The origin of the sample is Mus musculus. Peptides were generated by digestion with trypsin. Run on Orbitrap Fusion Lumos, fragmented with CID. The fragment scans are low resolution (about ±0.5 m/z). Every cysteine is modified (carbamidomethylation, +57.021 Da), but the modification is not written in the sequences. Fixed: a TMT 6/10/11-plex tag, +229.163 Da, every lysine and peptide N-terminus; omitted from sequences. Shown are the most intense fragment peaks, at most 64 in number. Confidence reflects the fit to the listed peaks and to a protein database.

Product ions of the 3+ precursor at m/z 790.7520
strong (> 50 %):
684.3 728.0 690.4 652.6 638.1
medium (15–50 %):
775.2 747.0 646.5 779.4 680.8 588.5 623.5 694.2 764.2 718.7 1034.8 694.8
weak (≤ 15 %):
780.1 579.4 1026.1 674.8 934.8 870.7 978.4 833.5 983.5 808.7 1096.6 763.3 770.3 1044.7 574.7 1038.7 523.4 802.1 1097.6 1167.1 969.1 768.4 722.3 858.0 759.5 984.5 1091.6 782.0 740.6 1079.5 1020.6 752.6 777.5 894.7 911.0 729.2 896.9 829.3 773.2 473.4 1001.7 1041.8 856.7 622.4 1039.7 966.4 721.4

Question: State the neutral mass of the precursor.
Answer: Neutral mass: 2369.234 Da; formula: (m/z − 1.00728) × 3.

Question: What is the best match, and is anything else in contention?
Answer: FENAFLSHVISQHQSLLGN, almost certain, 99%

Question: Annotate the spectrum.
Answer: 588.5 [b8 2+], 623.5 [b14 3+], 638.1 [b9 2+], 652.6 [b15 3+], 690.4 [b16 3+], 694.8 [b10 2+], 728.0 [b17 3+], 747.0 [b18 3+], 768.4 [y7], 802.1 [b12 2+], 870.7 [b13 2+], 934.8 [b14 2+], 969.1 [b15-H2O 2+], 978.4 [b15 2+], 983.5 [y9], 984.5 [y9 isotope], 1020.6 [b7-H2O], 1034.8 [b16 2+], 1038.7 [b7], 1039.7 [b7 isotope], 1096.6 [y10]

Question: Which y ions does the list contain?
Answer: y7, y9 and y10.

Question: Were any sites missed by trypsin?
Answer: No, none.

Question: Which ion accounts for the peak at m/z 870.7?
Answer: m/z 870.7 is due to b13 2+, that is, the first 13 residues (FENAFLSHVISQH), charge 2+.

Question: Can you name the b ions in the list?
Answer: b7, b8, b9, b10, b12, b13, b14, b15, b16, b17 and b18.